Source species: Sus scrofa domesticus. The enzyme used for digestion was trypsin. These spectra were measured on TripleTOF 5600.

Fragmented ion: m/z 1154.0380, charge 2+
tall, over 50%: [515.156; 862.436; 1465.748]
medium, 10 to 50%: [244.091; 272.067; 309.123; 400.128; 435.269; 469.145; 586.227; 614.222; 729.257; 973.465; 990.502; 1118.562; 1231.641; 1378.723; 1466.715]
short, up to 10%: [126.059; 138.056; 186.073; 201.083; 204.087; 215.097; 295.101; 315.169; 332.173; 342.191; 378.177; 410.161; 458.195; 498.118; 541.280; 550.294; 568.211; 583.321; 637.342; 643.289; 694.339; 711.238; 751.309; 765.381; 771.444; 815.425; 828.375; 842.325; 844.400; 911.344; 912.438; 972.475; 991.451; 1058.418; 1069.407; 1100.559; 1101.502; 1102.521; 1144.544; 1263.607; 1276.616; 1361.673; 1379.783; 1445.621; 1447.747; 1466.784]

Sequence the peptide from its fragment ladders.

The 2+ precursor ion, m/z 1154.0380, has neutral mass 2306.061 Da.

y series (read from the C-terminus; start 19.018, water plus a proton):
y(n) 435.269: +416.251 = residues left unassigned
y(n) 550.294: +115.025 = D
y(n) 637.342: +87.048 = S
y(n) 765.381: +128.039 = tentatively Q, or A + G, order unknown
y(n) 862.436: +97.055 = P
y(n) 990.502: +128.066 = Q
y(n) 1118.562: +128.060 = Q
y(n) 1231.641: +113.079 = L/I
y(n) 1378.723: +147.082 = F
y(n) 1465.748: +87.025 = S
Delta mass, final y ion to intact peptide (MH+): 841.32 = residues left unassigned

b series | from N-terminus | start H+ (1.007):
b(n) 272.067: +271.060 = residues left unassigned
b(n) 400.128: +128.061 = Q
b(n) 515.156: +115.028 = D
b(n) 614.222: +99.066 = V
b(n) 729.257: +115.035 = D
b(n) 842.325: +113.068 = L/I
b(n) 1445.621: +603.296 = residues left unassigned

Partial sequence: (271.060 Da)QDVDLSFLQQP(128.039 Da)SD(416.251 Da). I and L are not distinguished.

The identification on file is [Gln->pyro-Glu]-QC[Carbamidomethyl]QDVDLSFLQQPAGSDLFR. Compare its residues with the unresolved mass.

271.060: [Gln->pyro-Glu]-QC[Carbamidomethyl], 271.063 by calculation
128.039: AG, 128.059 by calculation
416.251: LFR, 416.254 by calculation
Calculated mass 2306.064 Da; observed 2306.061 Da.

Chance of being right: 99%
Ion assignments: 244.091 (QD internal), 272.067 (b2), 400.128 (b3), 435.269 (y3), 515.156 (b4), 550.294 (y4), 586.227 (a5), 614.222 (b5), 637.342 (y5), 694.339 (y6), 711.238 (b6-18), 729.257 (b6), 765.381 (y7), 842.325 (b7), 862.436 (y8), 911.344 (b8-18), 972.475 (y9-18), 973.465 (y9-17), 990.502 (y9), 1058.418 (b9-18), 1100.559 (y10-18), 1118.562 (y10), 1231.641 (y11), 1361.673 (y12-17), 1378.723 (y12), 1445.621 (b12), 1447.747 (y13-18), 1465.748 (y13)